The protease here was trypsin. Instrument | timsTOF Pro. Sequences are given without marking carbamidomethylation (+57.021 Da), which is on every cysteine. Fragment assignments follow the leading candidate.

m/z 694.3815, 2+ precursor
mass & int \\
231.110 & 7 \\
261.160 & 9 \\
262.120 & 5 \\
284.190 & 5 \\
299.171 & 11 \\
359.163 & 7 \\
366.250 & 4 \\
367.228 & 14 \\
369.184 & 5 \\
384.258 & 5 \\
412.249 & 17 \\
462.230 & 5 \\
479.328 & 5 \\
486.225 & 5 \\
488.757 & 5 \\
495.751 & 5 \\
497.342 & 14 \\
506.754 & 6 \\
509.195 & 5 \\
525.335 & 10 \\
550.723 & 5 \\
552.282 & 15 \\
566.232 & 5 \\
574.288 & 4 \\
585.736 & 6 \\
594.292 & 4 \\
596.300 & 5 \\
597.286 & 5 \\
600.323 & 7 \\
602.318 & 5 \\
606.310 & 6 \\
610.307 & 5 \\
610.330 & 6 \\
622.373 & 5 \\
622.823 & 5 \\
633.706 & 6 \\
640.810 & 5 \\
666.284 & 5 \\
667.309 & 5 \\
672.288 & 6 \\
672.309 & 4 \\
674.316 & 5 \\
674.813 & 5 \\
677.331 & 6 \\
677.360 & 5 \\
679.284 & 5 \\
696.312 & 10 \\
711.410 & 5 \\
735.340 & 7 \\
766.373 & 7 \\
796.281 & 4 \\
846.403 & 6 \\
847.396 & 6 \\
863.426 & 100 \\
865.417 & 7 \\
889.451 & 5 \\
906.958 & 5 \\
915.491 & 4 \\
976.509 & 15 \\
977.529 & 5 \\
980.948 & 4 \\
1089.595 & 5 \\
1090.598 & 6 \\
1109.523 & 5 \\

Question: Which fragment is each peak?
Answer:
  552.282 y5
  667.309 y6
  766.373 y7
  863.426 y8
  976.509 y9
  488.757 y9^2
  1089.595 y10
  299.171 b3
  412.249 b4
  525.335 b5
  846.403 y8-NH3
  600.323 y11-H2O^2
  384.258 a4
  497.342 a5
  1090.598 y10 isotope

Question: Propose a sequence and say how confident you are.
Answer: GLQILPVDGNPHK
Confidence in the match: 99%
Lower-ranked matches: none in contention

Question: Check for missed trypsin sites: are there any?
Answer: No missed sites.

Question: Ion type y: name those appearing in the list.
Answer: y5, y6, y7, y8, y9 and y10.

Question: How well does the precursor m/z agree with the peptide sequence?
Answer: The calculated m/z is 694.3883, so the error is -9.7 ppm.